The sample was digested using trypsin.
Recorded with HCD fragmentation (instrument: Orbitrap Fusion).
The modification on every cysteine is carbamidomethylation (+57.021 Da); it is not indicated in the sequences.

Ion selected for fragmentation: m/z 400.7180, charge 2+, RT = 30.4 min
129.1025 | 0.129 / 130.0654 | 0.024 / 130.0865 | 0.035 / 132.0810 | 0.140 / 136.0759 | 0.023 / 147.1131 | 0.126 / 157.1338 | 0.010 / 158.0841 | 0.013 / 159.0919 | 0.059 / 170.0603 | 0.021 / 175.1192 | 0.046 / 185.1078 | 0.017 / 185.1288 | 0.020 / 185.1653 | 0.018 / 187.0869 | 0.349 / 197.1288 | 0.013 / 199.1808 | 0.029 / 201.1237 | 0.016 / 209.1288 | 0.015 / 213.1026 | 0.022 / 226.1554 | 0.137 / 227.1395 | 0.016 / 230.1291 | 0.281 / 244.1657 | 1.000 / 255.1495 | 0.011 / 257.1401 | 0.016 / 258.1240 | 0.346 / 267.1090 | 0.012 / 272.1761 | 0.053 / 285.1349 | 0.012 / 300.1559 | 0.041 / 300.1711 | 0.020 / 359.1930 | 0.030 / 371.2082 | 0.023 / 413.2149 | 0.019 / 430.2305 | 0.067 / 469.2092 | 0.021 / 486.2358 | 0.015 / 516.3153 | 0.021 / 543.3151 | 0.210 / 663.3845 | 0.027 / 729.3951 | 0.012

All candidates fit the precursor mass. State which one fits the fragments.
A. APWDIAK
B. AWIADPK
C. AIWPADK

B
Matched b and y fragment ions: 2 for A, 8 for B and 5 for C.

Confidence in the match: 0.99
Ion assignments: y(1) (147.11); y(2) (244.17); y(3) (359.19); y(4) (430.23); y(5) (543.32); y(6) (729.40); b(2) (258.12); b(3) (371.21); y(1)-H2O (129.10); y(1)-NH3 (130.09); y(2)-H2O (226.16); y(2)-NH3 (227.14); a(2) (230.13); int(IA-CO) (157.13); int(IA) (185.13); int(WI-CO) (272.18); int(IAD) (300.16); int(WI) (300.17); int(WIAD) (486.24); immonium W (159.09)